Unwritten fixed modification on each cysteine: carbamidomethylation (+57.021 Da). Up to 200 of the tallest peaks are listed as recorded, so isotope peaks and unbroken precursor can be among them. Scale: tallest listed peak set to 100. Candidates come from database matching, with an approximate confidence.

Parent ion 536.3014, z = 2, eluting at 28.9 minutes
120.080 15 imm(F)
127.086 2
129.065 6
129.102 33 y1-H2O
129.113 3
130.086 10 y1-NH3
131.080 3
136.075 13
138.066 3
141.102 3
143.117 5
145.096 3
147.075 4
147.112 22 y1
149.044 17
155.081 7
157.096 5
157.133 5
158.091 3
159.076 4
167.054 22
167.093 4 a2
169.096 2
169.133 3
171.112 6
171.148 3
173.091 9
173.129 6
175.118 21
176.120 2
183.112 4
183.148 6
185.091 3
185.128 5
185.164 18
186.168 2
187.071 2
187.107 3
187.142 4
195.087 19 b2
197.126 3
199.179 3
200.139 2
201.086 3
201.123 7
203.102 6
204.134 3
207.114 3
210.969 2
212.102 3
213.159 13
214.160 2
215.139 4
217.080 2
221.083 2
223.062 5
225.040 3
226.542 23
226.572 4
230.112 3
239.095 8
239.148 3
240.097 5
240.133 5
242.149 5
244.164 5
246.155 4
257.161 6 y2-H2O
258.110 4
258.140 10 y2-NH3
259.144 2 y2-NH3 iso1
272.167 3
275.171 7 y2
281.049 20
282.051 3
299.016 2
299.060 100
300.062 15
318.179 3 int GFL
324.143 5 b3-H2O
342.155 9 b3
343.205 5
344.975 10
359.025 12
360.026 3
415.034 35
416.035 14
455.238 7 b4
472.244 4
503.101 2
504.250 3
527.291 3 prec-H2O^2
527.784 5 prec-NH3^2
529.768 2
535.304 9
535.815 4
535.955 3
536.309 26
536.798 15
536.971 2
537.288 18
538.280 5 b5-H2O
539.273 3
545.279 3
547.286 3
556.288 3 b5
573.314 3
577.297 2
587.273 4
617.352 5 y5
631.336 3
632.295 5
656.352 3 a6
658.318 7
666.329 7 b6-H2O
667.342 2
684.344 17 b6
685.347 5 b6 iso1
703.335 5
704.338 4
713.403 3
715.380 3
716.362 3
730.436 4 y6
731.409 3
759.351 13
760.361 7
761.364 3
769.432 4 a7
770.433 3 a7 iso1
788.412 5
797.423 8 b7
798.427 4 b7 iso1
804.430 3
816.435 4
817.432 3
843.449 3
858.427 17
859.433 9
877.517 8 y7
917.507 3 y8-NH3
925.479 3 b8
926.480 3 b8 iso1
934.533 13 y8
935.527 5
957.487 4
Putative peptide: HGFLTQLQK
Confidence: firm
Also possible: n/a
PTMs: none
Formula: C49H78N14O13
Theoretical neutral mass: 1070.5873 Da
Mass error: +0.9 ppm
Explained intensity: 25%
Bonds covered: 8 of 8
Stretches of unproven order: none

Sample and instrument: Sample conditions: material: tomb wall material. Protein cleavage by trypsin. How were the spectra acquired? On Orbitrap Exploris 480, using HCD.